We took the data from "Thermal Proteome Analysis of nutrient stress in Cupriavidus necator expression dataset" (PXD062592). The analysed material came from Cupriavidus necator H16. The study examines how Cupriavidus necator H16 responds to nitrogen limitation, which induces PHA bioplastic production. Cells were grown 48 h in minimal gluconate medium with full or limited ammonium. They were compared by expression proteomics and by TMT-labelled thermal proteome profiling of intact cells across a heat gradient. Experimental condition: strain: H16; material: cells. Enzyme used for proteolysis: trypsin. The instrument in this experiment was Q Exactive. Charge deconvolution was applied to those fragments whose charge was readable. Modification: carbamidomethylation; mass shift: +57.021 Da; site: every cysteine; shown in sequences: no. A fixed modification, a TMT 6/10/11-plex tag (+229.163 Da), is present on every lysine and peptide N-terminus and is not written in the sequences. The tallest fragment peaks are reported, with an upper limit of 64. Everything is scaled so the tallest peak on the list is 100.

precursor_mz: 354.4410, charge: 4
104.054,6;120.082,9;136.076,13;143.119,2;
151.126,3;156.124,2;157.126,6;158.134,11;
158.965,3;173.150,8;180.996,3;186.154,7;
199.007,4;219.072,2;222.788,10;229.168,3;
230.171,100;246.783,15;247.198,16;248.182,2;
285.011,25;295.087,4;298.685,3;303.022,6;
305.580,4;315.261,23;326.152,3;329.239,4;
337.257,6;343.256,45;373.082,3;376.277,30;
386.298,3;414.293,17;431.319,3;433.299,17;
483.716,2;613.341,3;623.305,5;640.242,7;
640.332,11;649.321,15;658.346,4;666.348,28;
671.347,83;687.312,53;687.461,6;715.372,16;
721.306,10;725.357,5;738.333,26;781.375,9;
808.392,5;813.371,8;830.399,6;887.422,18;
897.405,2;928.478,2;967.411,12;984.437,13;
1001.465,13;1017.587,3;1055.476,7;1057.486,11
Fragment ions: 376.28 -> y1+, 433.30 -> y2+, 830.40 -> y5+, 887.42 -> y6+, 1001.47 -> y7+, 343.26 -> b1+, 414.29 -> b2+, 738.33 -> b5+, 813.37 -> y5-NH3+, 984.44 -> y7-NH3+, 1055.48 -> y8-NH3+, 721.31 -> b5-NH3+, 315.26 -> a1+, 386.30 -> a2+, 104.05 -> Imm-M, 230.17 -> whole tag
Call: IANGDMLGK, carrying a calcium ion in place of two protons (+37.947 Da) at an undetermined site (confidence 0.90)
Protein match: Malate dehydrogenase (mdh, Q0K8F5); Position in protein: 25-33